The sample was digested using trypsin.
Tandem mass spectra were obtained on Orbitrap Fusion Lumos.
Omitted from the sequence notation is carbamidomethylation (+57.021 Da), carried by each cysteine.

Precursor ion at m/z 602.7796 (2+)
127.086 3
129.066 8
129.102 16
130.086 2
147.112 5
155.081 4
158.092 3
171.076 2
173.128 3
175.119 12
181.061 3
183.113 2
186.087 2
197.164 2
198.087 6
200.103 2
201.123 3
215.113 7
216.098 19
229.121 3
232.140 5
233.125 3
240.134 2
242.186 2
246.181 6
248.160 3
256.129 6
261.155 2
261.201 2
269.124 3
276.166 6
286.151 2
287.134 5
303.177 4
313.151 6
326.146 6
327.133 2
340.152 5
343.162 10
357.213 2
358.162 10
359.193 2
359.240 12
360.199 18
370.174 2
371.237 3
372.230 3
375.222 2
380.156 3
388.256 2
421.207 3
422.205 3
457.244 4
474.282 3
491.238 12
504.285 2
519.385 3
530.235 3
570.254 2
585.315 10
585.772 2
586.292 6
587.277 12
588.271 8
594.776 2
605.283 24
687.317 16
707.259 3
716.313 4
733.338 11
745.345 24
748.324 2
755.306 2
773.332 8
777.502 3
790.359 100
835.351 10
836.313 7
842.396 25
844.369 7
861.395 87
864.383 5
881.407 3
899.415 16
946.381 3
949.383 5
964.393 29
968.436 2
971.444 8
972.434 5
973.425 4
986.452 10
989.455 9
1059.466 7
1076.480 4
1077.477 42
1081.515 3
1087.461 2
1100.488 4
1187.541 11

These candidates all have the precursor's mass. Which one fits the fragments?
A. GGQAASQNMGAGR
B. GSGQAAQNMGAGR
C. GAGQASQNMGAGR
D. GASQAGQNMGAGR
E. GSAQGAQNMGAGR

Answer: D (GASQAGQNMGAGR).

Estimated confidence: 99%
Peak assignments: 129.07 b2, 158.09 y1-NH3, 175.12 y1, 186.09 int. GQ, 198.09 b3-H2O, 200.10 int. QA, 215.11 y2-NH3, 216.10 b3, 232.14 y2, 269.12 int. ASQ-H2O, 286.15 y3-NH3, 287.13 int. ASQ, 303.18 y3, 326.15 b4-H2O, 327.13 b4-NH3, 360.20 y4, 491.24 y5, 530.24 y11-NH3^2, 605.28 y6, 716.31 y7-NH3, 733.34 y7, 773.33 y8-NH3, 790.36 y8, 844.37 y9-NH3, 861.40 y9, 972.43 y10-NH3, 989.46 y10, 1059.47 y11-NH3, 1076.48 y11